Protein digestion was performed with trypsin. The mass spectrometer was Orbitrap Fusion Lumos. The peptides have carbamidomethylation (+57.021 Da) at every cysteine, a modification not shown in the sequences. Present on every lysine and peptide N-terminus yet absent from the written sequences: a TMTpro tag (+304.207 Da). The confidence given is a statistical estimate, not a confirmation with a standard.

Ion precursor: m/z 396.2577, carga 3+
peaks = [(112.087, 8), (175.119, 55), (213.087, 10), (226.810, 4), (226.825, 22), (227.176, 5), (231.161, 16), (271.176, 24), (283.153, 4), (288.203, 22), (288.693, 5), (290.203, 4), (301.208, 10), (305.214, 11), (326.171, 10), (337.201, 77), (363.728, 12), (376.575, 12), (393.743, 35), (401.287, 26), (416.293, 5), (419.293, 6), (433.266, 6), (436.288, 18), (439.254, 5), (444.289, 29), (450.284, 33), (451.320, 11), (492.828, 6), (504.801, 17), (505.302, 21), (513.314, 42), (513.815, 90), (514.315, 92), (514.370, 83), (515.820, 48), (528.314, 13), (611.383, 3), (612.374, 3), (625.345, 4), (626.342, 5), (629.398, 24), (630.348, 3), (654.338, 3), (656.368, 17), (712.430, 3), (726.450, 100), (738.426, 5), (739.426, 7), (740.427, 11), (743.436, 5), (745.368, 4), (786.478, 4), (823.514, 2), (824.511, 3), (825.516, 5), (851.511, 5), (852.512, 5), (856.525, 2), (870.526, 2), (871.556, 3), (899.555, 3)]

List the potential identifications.
1) RPDLIIR, near certain, 99%

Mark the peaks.
imm. R-NH3	112.087
y1	175.119
internal PD	213.087
internal LI	227.176
b1++	231.161
y2-NH3	271.176
y2	288.203
intact tag	305.214
internal PDL	326.171
b3++	337.201
y6++	363.728
b4++	393.743
y3	401.287
internal PDLI	439.254
b5++	450.284
y4	514.370
y5-H2O	611.383
y5-NH3	612.374
y5	629.398
b3-NH3	656.368
y6	726.450
b4	786.478
b5	899.555

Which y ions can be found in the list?
y1, y2, y3, y4, y5 and y6.

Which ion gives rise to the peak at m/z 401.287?
m/z 401.287 corresponds to y3, i.e. the last 3 residues (IIR), charge 1+.